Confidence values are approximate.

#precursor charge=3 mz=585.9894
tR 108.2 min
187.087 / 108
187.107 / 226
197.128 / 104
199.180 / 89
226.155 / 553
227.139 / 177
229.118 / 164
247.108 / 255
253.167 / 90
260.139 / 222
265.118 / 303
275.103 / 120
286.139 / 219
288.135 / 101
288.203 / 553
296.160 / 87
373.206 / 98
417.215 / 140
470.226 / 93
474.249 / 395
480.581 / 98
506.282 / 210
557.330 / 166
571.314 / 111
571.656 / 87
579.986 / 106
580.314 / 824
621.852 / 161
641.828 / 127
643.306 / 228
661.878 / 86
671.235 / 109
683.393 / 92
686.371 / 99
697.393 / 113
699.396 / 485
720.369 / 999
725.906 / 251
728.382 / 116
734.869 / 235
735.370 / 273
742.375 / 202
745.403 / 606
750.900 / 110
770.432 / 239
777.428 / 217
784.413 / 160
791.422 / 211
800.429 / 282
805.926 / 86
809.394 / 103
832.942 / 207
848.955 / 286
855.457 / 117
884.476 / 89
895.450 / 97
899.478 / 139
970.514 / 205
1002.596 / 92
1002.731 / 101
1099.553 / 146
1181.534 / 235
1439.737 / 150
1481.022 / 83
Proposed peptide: RVEEEVIRPTLAGMR
Est. probability: 0.99
Not ruled out: n/a
Precursor mass error: +0.1 ppm
Intensity explained: 31%
Protein: Phosphoribosylamine--glycine ligase (purD, Q8KBV8)
Protein's organism: Chlorobaculum tepidum
Measured neutral mass: 1754.946 Da
Peak annotations:
187.087 / 108 [none]
187.107 / 226 [none]
197.128 / 104 [none]
199.180 / 89 [none]
226.155 / 553 [none]
227.139 / 177 [none]
229.118 / 164 [none]
247.108 / 255 [none]
253.167 / 90 [none]
260.139 / 222 [none]
265.118 / 303 [none]
275.103 / 120 [none]
286.139 / 219 [none]
288.135 / 101 [none]
288.203 / 553 [none]
296.160 / 87 [none]
373.206 / 98 [y7^2+]
417.215 / 140 [none]
470.226 / 93 [none]
474.249 / 395 [none]
480.581 / 98 [none]
506.282 / 210 [b8^2+]
557.330 / 166 [y10^2+]
571.314 / 111 [none]
571.656 / 87 [none]
579.986 / 106 [precursor-H2O^3+]
580.314 / 824 [precursor-NH3^3+]
621.852 / 161 [y11^2+]
641.828 / 127 [none]
643.306 / 228 [b5]
661.878 / 86 [b11^2+]
671.235 / 109 [none]
683.393 / 92 [none]
686.371 / 99 [y12^2+]
697.393 / 113 [b12^2+]
699.396 / 485 [none]
720.369 / 999 [none]
725.906 / 251 [b13^2+]
728.382 / 116 [y7-NH3]
734.869 / 235 [none]
735.370 / 273 [none]
742.375 / 202 [b6]
745.403 / 606 [y7]
750.900 / 110 [y13^2+]
770.432 / 239 [none]
777.428 / 217 [none]
784.413 / 160 [none]
791.422 / 211 [b14^2+]
800.429 / 282 [y14^2+]
805.926 / 86 [none]
809.394 / 103 [none]
832.942 / 207 [none]
848.955 / 286 [none]
855.457 / 117 [b7]
884.476 / 89 [y8-NH3]
895.450 / 97 [none]
899.478 / 139 [none]
970.514 / 205 [none]
1002.596 / 92 [none]
1002.731 / 101 [none]
1099.553 / 146 [none]
1181.534 / 235 [none]
1439.737 / 150 [none]
1481.022 / 83 [none]
Another precursor seems to contribute: EYGIDVPKPGSVEAEAPKPMAR [z=4] - y4 474.249, y6 699.396, y7 770.432, y8 899.478, y9 970.514, y10 1099.553, y14 1439.737

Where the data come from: This one is from Chlorobaculum tepidum TLS. Experimental condition: material: whole cell lysate; time: 40 hours post incubation. enzyme=trypsin. The experiment used HCD for fragmentation.